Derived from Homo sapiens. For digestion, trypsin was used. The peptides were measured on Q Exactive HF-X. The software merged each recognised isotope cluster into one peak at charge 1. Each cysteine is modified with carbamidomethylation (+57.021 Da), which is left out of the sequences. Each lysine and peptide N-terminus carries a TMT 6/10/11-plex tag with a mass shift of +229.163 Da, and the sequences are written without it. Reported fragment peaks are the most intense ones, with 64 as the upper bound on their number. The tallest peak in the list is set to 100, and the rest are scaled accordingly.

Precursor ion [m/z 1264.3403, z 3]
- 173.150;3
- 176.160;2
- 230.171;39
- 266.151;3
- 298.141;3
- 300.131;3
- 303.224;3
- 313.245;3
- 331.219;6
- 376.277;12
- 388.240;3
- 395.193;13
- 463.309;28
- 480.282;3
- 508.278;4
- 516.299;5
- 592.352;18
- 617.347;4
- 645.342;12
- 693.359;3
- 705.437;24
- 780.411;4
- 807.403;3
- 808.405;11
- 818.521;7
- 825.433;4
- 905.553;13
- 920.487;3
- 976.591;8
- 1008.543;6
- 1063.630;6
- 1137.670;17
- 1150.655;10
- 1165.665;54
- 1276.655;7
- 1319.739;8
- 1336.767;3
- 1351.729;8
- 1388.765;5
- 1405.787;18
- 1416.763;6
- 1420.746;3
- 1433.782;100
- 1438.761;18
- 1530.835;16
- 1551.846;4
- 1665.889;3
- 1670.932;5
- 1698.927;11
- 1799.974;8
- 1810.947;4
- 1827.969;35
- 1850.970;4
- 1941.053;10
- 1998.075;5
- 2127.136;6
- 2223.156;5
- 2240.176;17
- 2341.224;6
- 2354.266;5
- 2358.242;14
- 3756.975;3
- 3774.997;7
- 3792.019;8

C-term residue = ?
Lysine, written K.

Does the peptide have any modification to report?
No, none.

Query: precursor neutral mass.
Result 3789.999 Da; calc: (m/z − 1.00728) × 3.

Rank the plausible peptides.
TGQEYKPGNPPAEIGQNISSNSSASILESK
Probability: 99%

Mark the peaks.
y_1: 376.277
y_2: 463.309
y_3: 592.352
y_4: 705.437
y_5: 818.521
y_6: 905.553
y_7: 976.591
y_8: 1063.630
y_9: 1150.655
y_11: 1351.729
y_12: 1438.761
y_13: 1551.846
y_14: 1665.889
y_16: 1850.970
y_21: 2358.242
b_1: 331.219
b_2: 388.240
b_3: 516.299
b_4: 645.342
b_5: 808.405
b_6: 1165.665
b_8: 1319.739
b_9: 1433.782
b_10: 1530.835
b_12: 1698.927
b_13: 1827.969
b_14: 1941.053
b_15: 1998.075
b_17: 2240.176
y_7-NH3 2+: 480.282
y_12-H2O: 1420.746
y_21-NH3: 2341.224
b_9-NH3: 1416.763
b_13-NH3: 1810.947
b_17-NH3: 2223.156
a_1: 303.224
a_4: 617.347
a_5: 780.411
a_6: 1137.670
a_9: 1405.787
a_12: 1670.932
a_13: 1799.974
int. PPA: 266.151
int. PAE: 298.141
int. GQN: 300.131
int. PPAE: 395.193
int. PPAEI: 508.278
cleaved tag: 230.171